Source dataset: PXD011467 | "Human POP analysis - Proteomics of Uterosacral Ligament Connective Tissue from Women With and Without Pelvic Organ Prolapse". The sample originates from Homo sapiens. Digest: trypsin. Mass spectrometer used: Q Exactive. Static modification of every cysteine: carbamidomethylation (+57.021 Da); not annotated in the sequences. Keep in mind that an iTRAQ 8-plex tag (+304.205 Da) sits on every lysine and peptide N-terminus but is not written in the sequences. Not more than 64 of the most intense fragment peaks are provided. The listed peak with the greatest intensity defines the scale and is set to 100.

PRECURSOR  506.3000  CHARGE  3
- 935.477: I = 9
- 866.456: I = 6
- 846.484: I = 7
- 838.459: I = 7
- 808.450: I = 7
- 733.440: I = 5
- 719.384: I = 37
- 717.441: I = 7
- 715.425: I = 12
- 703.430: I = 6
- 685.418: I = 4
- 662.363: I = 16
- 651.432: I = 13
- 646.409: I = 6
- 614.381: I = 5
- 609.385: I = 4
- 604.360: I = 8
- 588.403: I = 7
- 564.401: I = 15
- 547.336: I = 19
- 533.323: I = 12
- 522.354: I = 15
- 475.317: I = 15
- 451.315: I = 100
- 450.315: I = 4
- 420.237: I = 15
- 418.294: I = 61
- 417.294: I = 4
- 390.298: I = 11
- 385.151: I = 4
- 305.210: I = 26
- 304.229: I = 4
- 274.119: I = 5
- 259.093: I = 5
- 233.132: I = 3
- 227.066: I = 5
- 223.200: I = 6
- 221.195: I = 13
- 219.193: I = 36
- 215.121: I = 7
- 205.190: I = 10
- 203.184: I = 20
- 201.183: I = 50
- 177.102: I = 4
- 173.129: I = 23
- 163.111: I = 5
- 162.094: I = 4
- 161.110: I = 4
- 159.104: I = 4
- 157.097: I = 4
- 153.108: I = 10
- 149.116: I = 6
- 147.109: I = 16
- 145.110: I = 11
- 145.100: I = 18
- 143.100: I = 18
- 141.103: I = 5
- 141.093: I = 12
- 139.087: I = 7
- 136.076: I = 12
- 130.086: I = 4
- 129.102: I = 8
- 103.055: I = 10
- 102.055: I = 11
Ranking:
#1 IEDGFSLK (99%)
PTMs: only the fixed ones | Calculated monoisotopic mass: 1515.8758 Da | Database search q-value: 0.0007 | Taxon: Homo sapiens | Precursor neutral mass: 1515.878 Da
Assignments: 102.055 -> imm E; 305.210 -> tag ion; 390.298 -> a_1; 418.294 -> b_1; 451.315 -> y_1; 547.336 -> b_2; 564.401 -> y_2; 651.432 -> y_3; 662.363 -> b_3; 719.384 -> b_4; 838.459 -> a_5; 866.456 -> b_5; 935.477 -> b_6-H2O